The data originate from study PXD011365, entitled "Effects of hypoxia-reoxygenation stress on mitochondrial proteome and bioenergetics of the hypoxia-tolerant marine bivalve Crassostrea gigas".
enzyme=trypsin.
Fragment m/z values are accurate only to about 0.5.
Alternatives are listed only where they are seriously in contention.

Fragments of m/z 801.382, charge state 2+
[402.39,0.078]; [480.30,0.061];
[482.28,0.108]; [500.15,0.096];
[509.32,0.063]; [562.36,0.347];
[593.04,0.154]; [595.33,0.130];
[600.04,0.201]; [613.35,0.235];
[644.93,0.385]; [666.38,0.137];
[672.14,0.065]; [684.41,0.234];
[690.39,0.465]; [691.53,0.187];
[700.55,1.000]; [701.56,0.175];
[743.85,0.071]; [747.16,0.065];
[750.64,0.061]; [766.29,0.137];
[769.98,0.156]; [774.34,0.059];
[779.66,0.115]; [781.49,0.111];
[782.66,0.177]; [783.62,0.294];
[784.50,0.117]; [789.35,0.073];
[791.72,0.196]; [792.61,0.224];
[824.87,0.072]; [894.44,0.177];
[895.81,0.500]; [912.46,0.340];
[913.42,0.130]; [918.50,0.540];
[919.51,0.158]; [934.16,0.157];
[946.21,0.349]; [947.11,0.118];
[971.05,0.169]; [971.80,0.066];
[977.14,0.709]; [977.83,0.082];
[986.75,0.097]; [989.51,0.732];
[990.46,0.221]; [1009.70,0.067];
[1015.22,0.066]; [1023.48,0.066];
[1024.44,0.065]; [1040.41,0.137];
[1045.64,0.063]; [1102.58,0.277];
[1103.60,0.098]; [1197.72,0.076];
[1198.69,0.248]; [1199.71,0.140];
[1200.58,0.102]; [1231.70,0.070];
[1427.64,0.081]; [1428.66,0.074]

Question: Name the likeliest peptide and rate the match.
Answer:
* DSPAEIADIQC[+57.0215]NIR | 0.99

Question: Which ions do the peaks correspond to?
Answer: 402.39 is y3, 562.36 is y4, 690.39 is y5, 918.50 is y7, 989.51 is y8, 1102.58 is y9, 1231.70 is y10, 700.55 is y12(2+), 743.85 is y13(2+), 500.15 is b5, 613.35 is b6, 684.41 is b7, 912.46 is b9, 1040.41 is b10, 1200.58 is b11, 1427.64 is b13, 482.28 is b5-18, 595.33 is b6-18, 666.38 is b7-18, 894.44 is b9-18, 1023.48 is b10-17, 792.61 is precursor-18(2+), 691.53 is y5 13C, 913.42 is b9 13C, 919.51 is y7 13C, 990.46 is y8 13C, 1103.60 is y9 13C, 1428.66 is b13 13C